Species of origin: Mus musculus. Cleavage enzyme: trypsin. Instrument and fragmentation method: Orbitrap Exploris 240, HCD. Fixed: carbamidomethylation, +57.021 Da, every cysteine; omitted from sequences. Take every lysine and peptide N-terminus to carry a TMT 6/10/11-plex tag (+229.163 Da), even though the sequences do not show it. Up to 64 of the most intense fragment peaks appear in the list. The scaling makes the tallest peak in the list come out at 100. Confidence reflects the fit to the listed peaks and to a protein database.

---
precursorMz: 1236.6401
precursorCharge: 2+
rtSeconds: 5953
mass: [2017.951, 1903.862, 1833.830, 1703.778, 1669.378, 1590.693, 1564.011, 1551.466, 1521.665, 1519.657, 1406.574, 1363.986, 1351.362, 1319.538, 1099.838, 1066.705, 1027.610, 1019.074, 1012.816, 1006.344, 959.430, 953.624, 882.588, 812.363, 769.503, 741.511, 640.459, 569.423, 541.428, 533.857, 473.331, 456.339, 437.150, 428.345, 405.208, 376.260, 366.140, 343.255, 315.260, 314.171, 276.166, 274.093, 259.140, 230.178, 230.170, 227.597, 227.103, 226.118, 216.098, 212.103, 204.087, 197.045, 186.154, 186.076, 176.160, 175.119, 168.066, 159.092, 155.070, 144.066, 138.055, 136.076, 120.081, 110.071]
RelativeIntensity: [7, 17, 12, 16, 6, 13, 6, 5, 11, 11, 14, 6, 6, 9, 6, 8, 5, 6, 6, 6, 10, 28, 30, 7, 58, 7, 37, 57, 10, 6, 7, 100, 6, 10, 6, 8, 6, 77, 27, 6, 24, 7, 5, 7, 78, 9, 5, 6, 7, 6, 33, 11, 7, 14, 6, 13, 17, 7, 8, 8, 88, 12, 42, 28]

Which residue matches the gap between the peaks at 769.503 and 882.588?
They sit 113.085 apart, and that matches leucine or isoleucine (L/I) (residue mass 113.084).

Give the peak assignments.
120.08 [immonium F], 175.12 [y1], 230.17 [tag ion], 259.14 [y2-NH3], 276.17 [y2], 314.17 [internal IAE], 315.26 [a1], 343.26 [b1], 405.21 [y3], 428.35 [a2], 437.15 [internal CEF], 456.34 [b2], 541.43 [a3], 569.42 [b3], 640.46 [b4], 741.51 [a5], 769.50 [b5], 812.36 [y6], 882.59 [b6], 953.62 [b7], 959.43 [y7], 1066.71 [b8], 1319.54 [y10], 1406.57 [y11], 1519.66 [y12], 1590.69 [y13], 1703.78 [y14], 1903.86 [y16]

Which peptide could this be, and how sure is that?
LLIAELAISACEFMFEETR, 0.99

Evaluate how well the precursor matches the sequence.
Calculation gives m/z 1236.6394, hence an error of +0.5 ppm.

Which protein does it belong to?
Long-chain specific acyl-CoA dehydrogenase, mitochondrial (Acadl, P51174), residues 293 to 311.

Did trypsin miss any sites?
No.